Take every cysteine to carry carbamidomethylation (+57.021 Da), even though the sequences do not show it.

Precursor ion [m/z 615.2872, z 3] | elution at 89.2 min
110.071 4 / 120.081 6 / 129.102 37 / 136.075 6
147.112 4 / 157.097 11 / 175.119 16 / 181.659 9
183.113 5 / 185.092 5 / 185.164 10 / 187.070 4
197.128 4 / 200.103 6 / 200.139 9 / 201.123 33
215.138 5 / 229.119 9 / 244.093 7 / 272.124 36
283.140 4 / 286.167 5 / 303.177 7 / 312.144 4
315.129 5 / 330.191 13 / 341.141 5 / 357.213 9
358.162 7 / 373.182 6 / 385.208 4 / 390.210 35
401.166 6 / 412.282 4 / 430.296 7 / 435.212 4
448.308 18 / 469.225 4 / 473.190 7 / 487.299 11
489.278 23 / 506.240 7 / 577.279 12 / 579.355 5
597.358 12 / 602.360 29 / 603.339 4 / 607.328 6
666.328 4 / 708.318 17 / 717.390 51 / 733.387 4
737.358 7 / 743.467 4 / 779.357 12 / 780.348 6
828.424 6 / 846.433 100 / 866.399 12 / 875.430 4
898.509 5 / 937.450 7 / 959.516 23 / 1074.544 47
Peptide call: GLVHSGDAEAQAMAMAER
Probability correct: 0.90
Other contenders: none
Mods: none | Chemical formula: C74H122N24O27S2 | Precursor mass error: +2.4 ppm | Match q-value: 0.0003 | Protein: Serine/threonine-protein kinase PknG (pknG, P9WI73)
Interpreted peaks: y6 at 708.32; y1 at 175.12; y7 at 779.36; b9 at 866.40; y5 at 577.28; y4 at 506.24; b8 at 737.36; b10 at 937.45; immonium H at 110.07; b7 at 666.33; b10++ at 469.23
Further peaks fit a co-eluting peptide: GVDIEDLVSQR (2+, m/z 615.82): b2 at 157.10; b3 at 272.12; y2 at 303.18; b4 at 385.21; y3 at 390.21; y4 at 489.28; y5 at 602.36; y6 at 717.39; y7 at 846.43; y8 at 959.52; y9 at 1074.54

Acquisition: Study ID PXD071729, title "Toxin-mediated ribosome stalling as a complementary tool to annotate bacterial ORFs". Organism of origin: Mycobacterium tuberculosis H37Rv. Digest: trypsin. MS/MS acquired on Orbitrap Eclipse.